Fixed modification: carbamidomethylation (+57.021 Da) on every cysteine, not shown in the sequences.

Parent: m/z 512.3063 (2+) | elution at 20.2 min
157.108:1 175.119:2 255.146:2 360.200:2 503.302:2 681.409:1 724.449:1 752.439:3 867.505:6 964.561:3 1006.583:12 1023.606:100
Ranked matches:
* RPSLGAVAPR: 0.90
Modifications: none
Formula: C44H78N16O12
Monoisotopic mass: 1022.5985 Da
Precursor error: -0.5 ppm
Share of listed intensity explained: 87%
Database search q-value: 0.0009
Identified fragments: y1 +R = 175.119, y9 = 867.505, b7 = 681.409, b8 +A = 752.439, y1-H2O = 157.108, y2-NH3 = 255.146, a8 = 724.449, p-H2O^2+ = 503.302, p = 1023.606

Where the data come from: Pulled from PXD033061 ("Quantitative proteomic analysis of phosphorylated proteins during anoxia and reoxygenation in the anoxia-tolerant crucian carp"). Source species: Carassius carassius. Sample details: material: brain; extract: phosphopeptides (TiO2 enrichment). Peptides were produced with trypsin as the protease. Recorded on Q Exactive.